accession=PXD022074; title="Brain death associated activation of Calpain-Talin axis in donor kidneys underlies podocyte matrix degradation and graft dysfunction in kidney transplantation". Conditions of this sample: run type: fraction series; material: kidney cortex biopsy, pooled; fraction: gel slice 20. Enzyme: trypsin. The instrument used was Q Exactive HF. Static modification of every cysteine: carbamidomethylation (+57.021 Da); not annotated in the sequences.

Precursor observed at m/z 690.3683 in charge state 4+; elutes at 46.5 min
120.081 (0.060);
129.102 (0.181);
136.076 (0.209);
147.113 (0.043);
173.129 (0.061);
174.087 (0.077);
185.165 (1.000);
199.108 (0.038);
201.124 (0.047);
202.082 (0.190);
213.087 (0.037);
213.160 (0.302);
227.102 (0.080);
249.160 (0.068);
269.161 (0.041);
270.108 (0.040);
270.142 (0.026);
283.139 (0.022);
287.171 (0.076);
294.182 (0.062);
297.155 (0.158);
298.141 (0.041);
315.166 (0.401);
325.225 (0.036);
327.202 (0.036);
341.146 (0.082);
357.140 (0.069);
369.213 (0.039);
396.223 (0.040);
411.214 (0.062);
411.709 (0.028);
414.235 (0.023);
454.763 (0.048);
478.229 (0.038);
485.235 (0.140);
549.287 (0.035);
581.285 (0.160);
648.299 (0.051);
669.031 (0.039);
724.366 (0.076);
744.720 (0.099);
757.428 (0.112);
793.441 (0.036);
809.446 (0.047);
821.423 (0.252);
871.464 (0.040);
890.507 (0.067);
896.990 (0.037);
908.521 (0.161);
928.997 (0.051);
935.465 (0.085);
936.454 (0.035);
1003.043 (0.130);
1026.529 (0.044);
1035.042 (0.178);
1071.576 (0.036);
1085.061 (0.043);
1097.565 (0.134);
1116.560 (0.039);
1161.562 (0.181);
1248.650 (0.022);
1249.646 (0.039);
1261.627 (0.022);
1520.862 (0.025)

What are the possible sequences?
- LVNSLYPDGSKPVKVPENPPSM[Oxidation]VFK (very high)

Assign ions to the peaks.
* 120.08 = Imm-F
* 129.10 = y1-H2O
* 136.08 = Imm-Y
* 147.11 = y1
* 173.13 = int. SL-CO
* 174.09 = int. NS-CO
* 185.17 = a2
* 199.11 = int. PE-CO
* 201.12 = int. SL
* 202.08 = int. NS
* 213.09 = int. PD
* 213.16 = b2
* 227.10 = int. PE
* 270.11 = int. PDG
* 294.18 = y2
* 297.16 = int. NSL-H2O
* 315.17 = int. NSL
* 325.23 = int. KPV
* 327.20 = b3
* 341.15 = int. PEN
* 357.14 = int. PDGS
* 396.22 = b4-H2O
* 411.21 = y7^2
* 414.24 = b4
* 478.23 = int. NSLY
* 485.24 = int. PDGSK
* 549.29 = y10-CH4SO^2
* 581.29 = y10^2
* 724.37 = y6
* 744.72 = y20^3
* 757.43 = y7-CH4SO
* 821.42 = y7
* 871.46 = y8-CH4SO
* 929.00 = y17^2
* 935.47 = y8
* 1003.04 = y19-CH4SO^2
* 1026.53 = y19-NH3^2
* 1035.04 = y19^2
* 1097.57 = y10-CH4SO
* 1161.56 = y10